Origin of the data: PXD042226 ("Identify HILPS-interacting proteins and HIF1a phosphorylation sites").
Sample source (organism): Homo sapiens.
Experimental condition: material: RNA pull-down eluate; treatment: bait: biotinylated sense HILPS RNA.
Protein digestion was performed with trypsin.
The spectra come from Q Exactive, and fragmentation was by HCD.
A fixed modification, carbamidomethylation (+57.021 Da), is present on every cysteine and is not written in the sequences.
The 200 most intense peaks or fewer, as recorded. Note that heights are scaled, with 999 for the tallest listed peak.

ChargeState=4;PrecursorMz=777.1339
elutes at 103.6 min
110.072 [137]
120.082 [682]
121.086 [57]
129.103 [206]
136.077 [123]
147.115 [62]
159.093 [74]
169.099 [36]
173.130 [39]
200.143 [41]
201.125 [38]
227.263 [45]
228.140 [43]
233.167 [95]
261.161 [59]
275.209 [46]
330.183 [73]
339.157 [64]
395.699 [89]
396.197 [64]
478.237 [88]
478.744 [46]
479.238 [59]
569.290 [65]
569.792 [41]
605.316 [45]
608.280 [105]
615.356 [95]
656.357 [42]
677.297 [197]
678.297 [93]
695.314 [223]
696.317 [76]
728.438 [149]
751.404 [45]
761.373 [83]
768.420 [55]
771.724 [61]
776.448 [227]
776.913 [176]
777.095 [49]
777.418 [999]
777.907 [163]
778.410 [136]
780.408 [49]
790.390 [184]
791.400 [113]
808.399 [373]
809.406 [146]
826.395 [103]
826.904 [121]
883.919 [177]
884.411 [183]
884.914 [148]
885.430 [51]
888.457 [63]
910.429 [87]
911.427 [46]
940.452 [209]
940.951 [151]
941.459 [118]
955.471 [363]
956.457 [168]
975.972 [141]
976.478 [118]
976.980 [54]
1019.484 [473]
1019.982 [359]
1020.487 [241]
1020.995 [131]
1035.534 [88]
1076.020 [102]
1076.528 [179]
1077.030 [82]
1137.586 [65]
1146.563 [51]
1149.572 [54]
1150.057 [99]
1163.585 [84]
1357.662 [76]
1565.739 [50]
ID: HNQVESIFLSAIDMYGHQFCPENLKK (99%)
PTMs: only the fixed ones
Mass error: +7.0 ppm
Matched intensity: 68%
Cleavages seen: 16 of 25
Taxon: Homo sapiens
Fragment assignments: y1 147.115 | y2 275.209 | y6 728.438 | y7 888.457 | y8 1035.534 | y9 1163.585 | y11 1357.662 | y13++ 826.395 | y14++ 883.919 | y15++ 940.452 | y16++ 975.972 | y17++ 1019.484 | y18++ 1076.020 | y19++ 1149.572 | b5 608.280 | b6 695.314 | b7 808.399 | b8 955.471 | b8++ 478.237 | y1-H2O 129.103 | y9-NH3 1146.563 | b6-H2O 677.297 | b6-H2O++ 339.157 | b7-H2O 790.390 | b7-H2O++ 395.699 | b10-H2O 1137.586 | b10-H2O++ 569.290 | a7 780.408 | internal SI-CO 173.130 | internal SI 201.125 | internal IF-CO 233.167 | internal IF 261.161 | imm. H 110.072 | imm. F 120.082 | imm. Y 136.077 | imm. F M+1 121.086 | b7-H2O++ M+1 396.197 | b10-H2O++ M+1 569.792 | b6-H2O M+1 678.297 | b6 M+1 696.317 | b7-H2O M+1 791.400 | b7 M+1 809.406 | y13++ M+1 826.904 | y15++ M+1 940.951 | y15++ M+2 941.459 | y16++ M+1 976.478 | y16++ M+2 976.980 | y17++ M+1 1019.982 | y17++ M+2 1020.487 | y17++ M+3 1020.995 | y18++ M+1 1076.528 | y18++ M+2 1077.030